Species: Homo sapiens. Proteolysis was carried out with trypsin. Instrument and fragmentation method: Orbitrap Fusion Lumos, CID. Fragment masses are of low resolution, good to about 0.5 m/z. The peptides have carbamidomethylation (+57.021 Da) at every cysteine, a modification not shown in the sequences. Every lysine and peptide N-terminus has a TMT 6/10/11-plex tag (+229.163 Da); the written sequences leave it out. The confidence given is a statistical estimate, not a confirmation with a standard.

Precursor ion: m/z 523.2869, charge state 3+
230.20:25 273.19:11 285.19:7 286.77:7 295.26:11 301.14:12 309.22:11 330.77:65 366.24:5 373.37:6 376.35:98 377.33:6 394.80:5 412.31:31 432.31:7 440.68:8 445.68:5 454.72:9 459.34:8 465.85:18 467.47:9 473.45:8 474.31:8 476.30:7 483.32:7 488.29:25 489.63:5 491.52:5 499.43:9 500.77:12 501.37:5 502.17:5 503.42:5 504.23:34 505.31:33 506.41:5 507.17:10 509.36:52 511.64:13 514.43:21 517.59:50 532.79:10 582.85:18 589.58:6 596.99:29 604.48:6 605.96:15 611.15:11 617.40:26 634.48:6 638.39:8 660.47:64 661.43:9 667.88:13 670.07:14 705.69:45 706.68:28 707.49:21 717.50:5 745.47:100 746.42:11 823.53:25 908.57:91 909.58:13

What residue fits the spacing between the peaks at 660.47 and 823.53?
The separation is 163.06, consistent with tyrosine (Y) at residue mass 163.06.

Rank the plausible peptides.
#1 CNLQYHFK (very strong)

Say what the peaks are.
* 330.77 = y3 2+
* 373.37 = b4 2+
* 376.35 = y1
* 377.33 = y1 iso1
* 412.31 = y4 2+
* 454.72 = b5 2+
* 504.23 = b2
* 514.43 = b6-H2O 2+
* 517.59 = precursor-H2O 3+
* 532.79 = y6 2+
* 596.99 = b7 2+
* 617.40 = b3
* 660.47 = y3
* 661.43 = y3 iso1
* 745.47 = b4
* 746.42 = b4 iso1
* 823.53 = y4
* 908.57 = b5
* 909.58 = b5 iso1

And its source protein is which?
RE1-silencing transcription factor (REST, Q13127), residues 402 to 409.